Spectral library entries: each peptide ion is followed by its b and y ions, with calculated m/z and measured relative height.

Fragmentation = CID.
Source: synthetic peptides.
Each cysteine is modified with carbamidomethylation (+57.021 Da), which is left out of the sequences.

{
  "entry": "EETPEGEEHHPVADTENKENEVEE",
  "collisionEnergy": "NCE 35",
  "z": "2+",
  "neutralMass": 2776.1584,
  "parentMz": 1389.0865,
  "mzs": [457.193, 505.214, 619.257, 643.257, 748.300, 753.334, 772.300, 870.390, 876.395, 901.342, 938.919, 990.437, 1003.440, 1038.401, 1067.962, 1079.962, 1096.472, 1119.480, 1136.983, 1160.994, 1175.460, 1201.504, 1209.520, 1220.528, 1251.039, 1260.044, 1272.513, 1315.560, 1324.565, 1335.555, 1371.581, 1406.592, 1442.618, 1505.660, 1557.645, 1602.713, 1658.693, 1739.772, 1787.735, 1876.831, 1901.778],
  "intensities": [1, 1, 1, 2, 3, 1, 2, 1, 14, 5, 5, 32, 9, 16, 5, 2, 57, 6, 10, 4, 71, 25, 68, 95, 59, 72, 2, 54, 13, 18, 65, 19, 9, 4, 61, 100, 4, 27, 17, 18, 6],
  "ann": ["b4", "y4", "y5", "b6", "y6", "y13²⁺", "b7", "y15²⁺", "y7", "b8", "y16²⁺", "y8", "y17²⁺", "b9", "y18²⁺", "b19²⁺", "y19²⁺", "y9", "b20²⁺", "y20²⁺", "b10", "b21²⁺", "y21²⁺", "y10", "b22²⁺", "y22²⁺", "b11", "b23²⁺", "y23²⁺", "y11", "b12", "y12", "b13", "y13", "b14", "y14", "b15", "y15", "b16", "y16", "b17"]
}

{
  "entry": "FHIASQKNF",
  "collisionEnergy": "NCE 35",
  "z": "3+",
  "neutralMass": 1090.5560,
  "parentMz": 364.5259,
  "mzs": [143.071, 166.086, 204.616, 235.132, 268.645, 278.648, 280.129, 285.135, 312.161, 398.219, 404.222, 406.724, 408.224, 463.746, 469.256, 472.751, 536.283, 556.288, 623.315, 684.346, 812.441],
  "intensities": [1, 23, 1, 9, 12, 27, 3, 4, 16, 8, 2, 19, 40, 100, 15, 5, 17, 7, 3, 1, 3],
  "ann": ["b2²⁺", "y1", "y3²⁺", "b4²⁺", "y4²⁺", "b5²⁺", "y2", "b2", "y5²⁺", "b3", "y7²⁺", "b7²⁺", "y3", "b8²⁺", "b4", "y8²⁺", "y4", "b5", "y5", "b6", "b7"]
}

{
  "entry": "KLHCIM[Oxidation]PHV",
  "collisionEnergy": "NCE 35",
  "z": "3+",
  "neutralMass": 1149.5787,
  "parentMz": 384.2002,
  "mzs": [118.086, 128.076, 176.603, 190.126, 242.186, 250.120, 255.145, 270.142, 306.662, 326.684, 352.198, 379.245, 386.678, 400.201, 448.728, 455.207, 499.233, 511.749, 517.257, 539.276, 612.317, 652.360, 772.348, 799.395, 896.448, 909.407],
  "intensities": [9, 1, 1, 3, 5, 3, 25, 6, 8, 20, 51, 2, 6, 13, 3, 16, 35, 63, 100, 4, 9, 1, 7, 2, 1, 1],
  "ann": ["y1", "y2²⁺", "y3²⁺", "b3²⁺", "b2", "y4²⁺", "y2", "b4²⁺", "y5²⁺", "b5²⁺", "y3", "b3", "y6²⁺", "b6²⁺", "b7²⁺", "y7²⁺", "y4", "y8²⁺", "b8²⁺", "b4", "y5", "b5", "y6", "b6", "b7", "y7"]
}

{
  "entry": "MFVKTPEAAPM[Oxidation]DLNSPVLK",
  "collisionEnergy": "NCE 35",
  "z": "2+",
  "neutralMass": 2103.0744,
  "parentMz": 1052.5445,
  "mzs": [378.185, 456.318, 488.252, 506.280, 543.350, 565.300, 600.818, 607.327, 610.296, 636.337, 657.393, 704.380, 724.352, 770.477, 781.373, 799.908, 824.889, 833.423, 863.956, 873.415, 885.504, 904.460, 922.950, 975.497, 979.492, 987.024, 1032.539, 1072.550, 1129.592, 1200.629, 1219.585, 1271.666, 1334.612, 1400.709, 1447.696, 1497.762, 1561.739, 1598.809, 1648.771, 1844.892],
  "intensities": [6, 3, 1, 5, 2, 1, 3, 30, 1, 1, 3, 5, 2, 16, 1, 6, 3, 4, 22, 3, 4, 12, 5, 26, 20, 10, 5, 3, 29, 18, 1, 8, 12, 6, 4, 100, 3, 24, 4, 2],
  "ann": ["b3", "y4", "b9²⁺", "b4", "y5", "y10²⁺", "y11²⁺", "b5", "b11²⁺", "y12²⁺", "y6", "b6", "b13²⁺", "y7", "b14²⁺", "y15²⁺", "b15²⁺", "b7", "y16²⁺", "b16²⁺", "y8", "b8", "b17²⁺", "b9", "b18²⁺", "y18²⁺", "y9", "b10", "y10", "y11", "b11", "y12", "b12", "y13", "b13", "y14", "b14", "y15", "b15", "b17"]
}

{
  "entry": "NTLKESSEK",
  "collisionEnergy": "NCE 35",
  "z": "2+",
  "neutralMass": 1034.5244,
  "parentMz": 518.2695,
  "mzs": [147.113, 216.098, 229.142, 276.155, 290.135, 329.182, 337.179, 354.182, 363.187, 380.695, 410.724, 450.219, 457.277, 461.248, 579.262, 586.320, 673.352, 707.357, 760.384, 820.441, 889.426, 921.489],
  "intensities": [2, 25, 1, 5, 4, 17, 1, 3, 8, 1, 26, 41, 14, 39, 71, 16, 4, 100, 4, 87, 19, 2],
  "ann": ["y1", "b2", "b4²⁺", "y2", "y5²⁺", "b3", "b6²⁺", "y6²⁺", "y3", "b7²⁺", "y7²⁺", "y4", "b4", "y8²⁺", "y5", "b5", "b6", "y6", "b7", "y7", "b8", "y8"]
}

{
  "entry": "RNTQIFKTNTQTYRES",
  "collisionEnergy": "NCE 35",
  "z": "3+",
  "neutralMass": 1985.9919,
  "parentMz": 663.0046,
  "mzs": [196.100, 235.092, 271.151, 307.174, 328.156, 372.199, 380.709, 391.194, 392.185, 444.756, 495.280, 499.731, 500.258, 550.254, 552.301, 554.257, 602.825, 613.342, 614.302, 655.305, 687.836, 717.378, 744.378, 760.410, 783.363, 798.910, 808.407, 876.961, 884.411, 888.505, 915.953, 941.482, 989.553, 998.454, 1099.501, 1103.596, 1204.643, 1227.596, 1332.702, 1374.665, 1487.749, 1716.855],
  "intensities": [1, 1, 2, 2, 2, 4, 1, 10, 4, 4, 22, 2, 27, 7, 15, 26, 9, 76, 40, 26, 7, 4, 5, 100, 38, 5, 2, 3, 42, 64, 10, 4, 3, 47, 51, 2, 1, 5, 1, 2, 1, 1],
  "ann": ["y3²⁺", "y2", "b2", "b5²⁺", "y5²⁺", "b3", "b6²⁺", "y3", "y6²⁺", "b7²⁺", "b8²⁺", "y8²⁺", "b4", "y9²⁺", "b9²⁺", "y4", "b10²⁺", "b5", "y10²⁺", "y5", "y11²⁺", "b12²⁺", "y12²⁺", "b6", "y6", "b13²⁺", "y13²⁺", "b14²⁺", "y7", "b7", "y15²⁺", "b15²⁺", "b8", "y8", "y9", "b9", "b10", "y10", "b11", "y11", "y12", "y14"]
}

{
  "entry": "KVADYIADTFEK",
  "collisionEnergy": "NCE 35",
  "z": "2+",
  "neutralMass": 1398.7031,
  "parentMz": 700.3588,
  "mzs": [228.171, 276.155, 299.208, 345.695, 355.671, 381.213, 414.235, 423.224, 438.727, 489.251, 524.271, 551.259, 577.298, 586.777, 627.306, 636.311, 639.298, 690.382, 710.336, 761.419, 823.420, 876.446, 977.494, 986.483, 1101.510, 1124.562, 1172.547, 1253.605, 1271.615],
  "intensities": [4, 6, 4, 1, 1, 1, 32, 6, 1, 1, 71, 1, 11, 1, 1, 1, 15, 20, 32, 9, 42, 56, 6, 83, 26, 9, 100, 19, 50],
  "ann": ["b2", "y2", "b3", "b6²⁺", "y6²⁺", "b7²⁺", "b4", "y3", "b8²⁺", "b9²⁺", "y4", "y9²⁺", "b5", "y10²⁺", "b11²⁺", "y11²⁺", "y5", "b6", "y6", "b7", "y7", "b8", "b9", "y8", "y9", "b10", "y10", "b11", "y11"]
}

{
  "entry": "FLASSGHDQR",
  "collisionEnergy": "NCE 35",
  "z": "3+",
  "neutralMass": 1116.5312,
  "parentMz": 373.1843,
  "mzs": [152.092, 175.119, 261.160, 278.135, 303.178, 306.646, 332.197, 350.162, 350.674, 393.678, 408.188, 418.204, 419.229, 429.197, 472.217, 485.739, 506.261, 555.263, 563.282, 612.285, 699.317, 700.341, 786.349],
  "intensities": [1, 1, 14, 1, 7, 1, 1, 2, 2, 6, 2, 1, 1, 100, 1, 6, 1, 5, 1, 1, 1, 1, 1],
  "ann": ["y2²⁺", "y1", "b2", "y4²⁺", "y2", "y5²⁺", "b3", "y6²⁺", "b7²⁺", "y7²⁺", "b8²⁺", "y3", "b4", "y8²⁺", "b9²⁺", "y9²⁺", "b5", "y4", "b6", "y5", "y6", "b7", "y7"]
}